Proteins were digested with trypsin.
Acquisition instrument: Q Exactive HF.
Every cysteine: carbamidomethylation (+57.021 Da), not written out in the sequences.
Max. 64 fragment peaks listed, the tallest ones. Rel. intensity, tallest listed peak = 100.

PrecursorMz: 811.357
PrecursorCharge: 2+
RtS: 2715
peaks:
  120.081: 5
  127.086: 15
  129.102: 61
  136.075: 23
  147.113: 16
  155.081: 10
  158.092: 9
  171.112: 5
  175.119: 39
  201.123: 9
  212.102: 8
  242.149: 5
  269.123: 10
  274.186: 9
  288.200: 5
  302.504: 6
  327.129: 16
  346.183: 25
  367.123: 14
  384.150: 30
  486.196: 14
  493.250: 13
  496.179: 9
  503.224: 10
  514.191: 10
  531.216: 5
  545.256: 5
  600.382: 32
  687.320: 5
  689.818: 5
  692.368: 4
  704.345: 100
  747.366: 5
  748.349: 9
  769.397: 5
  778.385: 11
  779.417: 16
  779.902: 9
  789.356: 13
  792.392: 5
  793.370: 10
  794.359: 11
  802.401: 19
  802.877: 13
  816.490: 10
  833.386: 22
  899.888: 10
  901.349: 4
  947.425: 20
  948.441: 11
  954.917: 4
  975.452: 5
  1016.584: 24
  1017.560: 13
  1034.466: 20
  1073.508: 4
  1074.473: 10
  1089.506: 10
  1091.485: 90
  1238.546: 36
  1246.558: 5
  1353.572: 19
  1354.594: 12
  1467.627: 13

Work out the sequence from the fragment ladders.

The precursor's neutral mass is 1620.699 Da, given m/z 811.357 and charge 2+.

Take water plus a proton (19.018) as the start and read the y series from the C-terminus:
y1 175.119: +156.101 = R
y3 346.183: +171.064 = a gap (could be G + N, in either order)
y4 493.250: +147.067 = F
y6 704.345: +211.095 = a gap (could be N + P, in either order)
y7 833.386: +129.041 = E
y8 947.425: +114.039 = N
y9 1034.466: +87.041 = S
y10 1091.485: +57.019 = G
y11 1238.546: +147.061 = F
y12 1353.572: +115.026 = D
y13 1467.627: +114.055 = N
MH+ minus the last y ion: 154.08 = a gap (could be G + P, in either order)

Here is the b series, read from the N-terminus and starting from a proton (1.007):
b2 155.081: +154.074 = a gap (could be G + P, in either order)
b3 269.123: +114.042 = N
b4 384.150: +115.027 = D
b5 531.216: +147.066 = F

Partial sequence: (154.074 Da)NDFGSNE(211.095 Da)F(171.064 Da)R.

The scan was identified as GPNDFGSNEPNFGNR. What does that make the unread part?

The gap of 154.074 is GP, calculated 154.074.
The gap of 211.095 is PN, calculated 211.096.
The gap of 171.064 is GN, calculated 171.064.
Peptide mass: 1620.692 Da (calculated).

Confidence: highly likely
Fragment annotation: y6 at 704.345 | y10 at 1091.485 | y1 at 175.119 | y11 at 1238.546 | b4 at 384.150 | y3 at 346.183 | y7 at 833.386 | y9 at 1034.466 | y8 at 947.425 | y12 at 1353.572 | int PND at 327.129 | a2 at 127.086 | b4-NH3 at 367.123 | y4 at 493.250 | y13 at 1467.627 | b2 at 155.081 | b3 at 269.123 | b5-NH3 at 514.191 | a5 at 503.224 | y1-NH3 at 158.092 | int PN at 212.102 | b5 at 531.216 | y6-NH3 at 687.320 | imm F at 120.081